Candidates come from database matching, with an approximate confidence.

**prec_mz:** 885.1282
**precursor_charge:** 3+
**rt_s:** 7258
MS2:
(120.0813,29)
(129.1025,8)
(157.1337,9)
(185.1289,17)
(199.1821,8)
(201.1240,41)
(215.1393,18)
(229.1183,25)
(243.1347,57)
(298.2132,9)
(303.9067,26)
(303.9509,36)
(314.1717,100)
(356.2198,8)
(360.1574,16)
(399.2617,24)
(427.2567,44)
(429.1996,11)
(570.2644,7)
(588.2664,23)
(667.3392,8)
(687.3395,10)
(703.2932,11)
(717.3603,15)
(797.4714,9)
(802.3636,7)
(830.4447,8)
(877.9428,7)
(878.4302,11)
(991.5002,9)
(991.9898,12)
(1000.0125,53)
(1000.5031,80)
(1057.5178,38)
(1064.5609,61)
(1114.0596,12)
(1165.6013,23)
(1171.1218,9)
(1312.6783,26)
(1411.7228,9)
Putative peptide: LEALIDPFDLDVFTPHLNSNLNR, probability 99%
Modifications: none
Elemental formula: C120H185N31O37
Calculated monoisotopic mass: 2652.3548 Da
Share of listed intensity explained: 72%
Bond coverage: 12 of 22
Neutral mass: 2652.363 Da
Order not fixed by the main ion series: L1-E2, P7-F8, D9-D11, P15-H16, N18-R23
Peaks accounted for: 314.1717 is b3, 1064.5609 is y9, 243.1347 is b2, 1000.0125 is y17^2+, 427.2567 is b4, 201.1240 is ID-CO internal, 1057.5178 is y18^2+, 120.0813 is imm(F), 1312.6783 is y11, 229.1183 is ID internal, 399.2617 is a4, 1165.6013 is y10, 588.2664 is PFDLD internal, 215.1393 is a2, 185.1289 is AL internal, 360.1574 is DPF internal, 717.3603 is y6, 1114.0596 is y19^2+, 298.2132 is ALI internal, 1411.7228 is y12, 157.1337 is AL-CO internal, 991.5002 is y17-NH3^2+, 830.4447 is y7, 877.9428 is y15^2+

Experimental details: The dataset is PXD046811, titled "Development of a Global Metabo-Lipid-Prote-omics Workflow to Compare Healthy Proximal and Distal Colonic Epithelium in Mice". Sample from Mus musculus. The sample: genotype: wild type; health: healthy. Protein cleavage by trypsin. The spectra come from Q Exactive HF-X, and fragmentation was by HCD.